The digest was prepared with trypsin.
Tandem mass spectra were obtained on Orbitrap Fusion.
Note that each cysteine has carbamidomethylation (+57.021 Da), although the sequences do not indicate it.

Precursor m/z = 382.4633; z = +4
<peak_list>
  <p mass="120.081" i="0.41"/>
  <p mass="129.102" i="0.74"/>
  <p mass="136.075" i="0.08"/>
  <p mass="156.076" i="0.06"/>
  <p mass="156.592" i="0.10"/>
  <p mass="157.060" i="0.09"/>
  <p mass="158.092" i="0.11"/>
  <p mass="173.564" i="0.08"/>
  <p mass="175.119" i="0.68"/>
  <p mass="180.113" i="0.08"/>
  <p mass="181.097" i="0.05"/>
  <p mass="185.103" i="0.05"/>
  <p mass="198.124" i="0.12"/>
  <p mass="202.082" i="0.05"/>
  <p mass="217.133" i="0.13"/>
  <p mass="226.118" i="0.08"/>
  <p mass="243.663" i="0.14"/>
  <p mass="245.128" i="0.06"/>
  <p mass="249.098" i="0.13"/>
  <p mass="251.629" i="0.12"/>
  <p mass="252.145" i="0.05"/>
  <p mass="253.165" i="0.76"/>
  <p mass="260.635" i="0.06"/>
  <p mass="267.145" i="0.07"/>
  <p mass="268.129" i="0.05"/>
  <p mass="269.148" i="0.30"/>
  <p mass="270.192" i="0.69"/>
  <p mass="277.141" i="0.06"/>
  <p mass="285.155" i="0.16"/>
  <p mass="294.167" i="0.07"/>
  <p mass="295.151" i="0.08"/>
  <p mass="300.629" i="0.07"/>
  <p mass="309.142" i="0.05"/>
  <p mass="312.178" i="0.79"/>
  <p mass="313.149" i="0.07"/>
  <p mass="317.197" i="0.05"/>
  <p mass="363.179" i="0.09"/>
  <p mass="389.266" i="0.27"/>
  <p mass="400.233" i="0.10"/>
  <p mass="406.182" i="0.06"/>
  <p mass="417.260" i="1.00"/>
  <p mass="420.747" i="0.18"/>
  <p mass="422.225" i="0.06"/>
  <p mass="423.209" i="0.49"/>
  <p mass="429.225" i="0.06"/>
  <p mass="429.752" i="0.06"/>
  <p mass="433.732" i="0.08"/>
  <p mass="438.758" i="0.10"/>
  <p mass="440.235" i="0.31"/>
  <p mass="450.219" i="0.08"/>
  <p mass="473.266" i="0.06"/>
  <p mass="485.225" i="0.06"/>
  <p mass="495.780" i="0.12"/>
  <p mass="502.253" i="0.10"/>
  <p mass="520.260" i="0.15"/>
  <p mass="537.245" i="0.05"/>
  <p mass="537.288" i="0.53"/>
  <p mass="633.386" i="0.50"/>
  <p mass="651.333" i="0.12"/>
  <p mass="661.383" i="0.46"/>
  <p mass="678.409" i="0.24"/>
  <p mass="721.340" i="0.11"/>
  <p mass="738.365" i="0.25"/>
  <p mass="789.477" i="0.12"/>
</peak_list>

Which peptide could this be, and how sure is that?
LRFPFKSNPQHR, probability 99%

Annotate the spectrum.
{"417.260": "b3", "312.178": "y2", "253.165": "b2-NH3", "270.192": "b2", "175.119": "y1", "537.288": "y4", "633.386": "a5", "423.209": "y3-NH3", "661.383": "b5", "120.081": "imm. F", "440.235": "y3", "269.148": "y4^2+", "389.266": "a3", "738.365": "y6", "520.260": "y4-NH3", "217.133": "FP-CO internal", "651.333": "y5", "198.124": "PQ-CO internal", "789.477": "b6", "495.780": "b8^2+", "721.340": "y6-NH3", "158.092": "y1-NH3", "156.592": "y2^2+", "400.233": "b3-NH3", "438.758": "b7^2+", "363.179": "PQH internal", "295.151": "y2-NH3", "433.732": "y7^2+", "226.118": "PQ internal", "294.167": "y2-H2O", "245.128": "FP internal", "422.225": "y3-H2O", "260.635": "y4-NH3^2+", "429.752": "b7-H2O^2+", "202.082": "SN internal"}

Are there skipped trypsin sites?
Missed cleavages: 2; C-terminal to R2 and K6.

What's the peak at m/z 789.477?
At m/z 789.477: b6, corresponding to the first 6 residues (LRFPFK), charge 1+.

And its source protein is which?
Kinesin-like protein KIF1C (KIF1C, O43896), residues 977 to 988.